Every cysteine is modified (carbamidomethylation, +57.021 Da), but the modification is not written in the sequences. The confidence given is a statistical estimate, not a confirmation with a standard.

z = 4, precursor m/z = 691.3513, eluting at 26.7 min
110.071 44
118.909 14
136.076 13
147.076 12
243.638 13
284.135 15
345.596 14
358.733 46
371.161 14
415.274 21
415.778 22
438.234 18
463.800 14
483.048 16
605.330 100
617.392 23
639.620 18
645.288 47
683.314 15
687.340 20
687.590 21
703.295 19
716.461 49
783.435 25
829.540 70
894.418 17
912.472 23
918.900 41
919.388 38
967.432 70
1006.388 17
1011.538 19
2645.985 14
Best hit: HRPLIVLPPKDPAHGGASSEMSSNHQ
Reliability: good
Molecular formula: C118H188N38O37S
Theoretical neutral mass: 2761.3718 Da
Matched intensity: 55%
Cleavages seen: 7 of 25
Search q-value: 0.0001
From protein: Insulin-like growth factor 2 (Igf2, P09535)
Residues whose order the peaks leave open: H1-I5, P9-A17, S18-N24
Identified fragments:
* 147.076 = y1+
* 284.135 = y2+
* 1006.388 = y9+
* 918.900 = y18++
* 967.432 = y19++
* 645.288 = y19+++
* 617.392 = b5+
* 716.461 = b6+
* 358.733 = b6++
* 829.540 = b7+
* 415.274 = b7++
* 463.800 = b8++
* 438.234 = int. PPKD
* 110.071 = immonium H
* 415.778 = b7++ M+1

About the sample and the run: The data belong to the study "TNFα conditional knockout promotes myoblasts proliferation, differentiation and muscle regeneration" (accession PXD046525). Organism(s): Mus musculus. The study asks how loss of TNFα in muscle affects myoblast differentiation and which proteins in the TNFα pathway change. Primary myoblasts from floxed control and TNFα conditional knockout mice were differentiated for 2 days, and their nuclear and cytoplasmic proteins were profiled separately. Nuclear/cytoplasmic protein kit extraction, sonication, acetone precipitation, trypsin digestion, DTT/IAA; nanoLC (EASY-nLC 1200, 25 cm C18, 90 min gradient) on Orbitrap Exploris 480 with FAIMS (-45/-65 V), DDA top-25 HCD. Sample conditions: material: primary myoblasts; genotype: floxed control (Tnf flox); time: 2 days differentiation; extract: cytoplasmic protein fraction. enzyme=trypsin. Instrument: Orbitrap Exploris 480, HCD.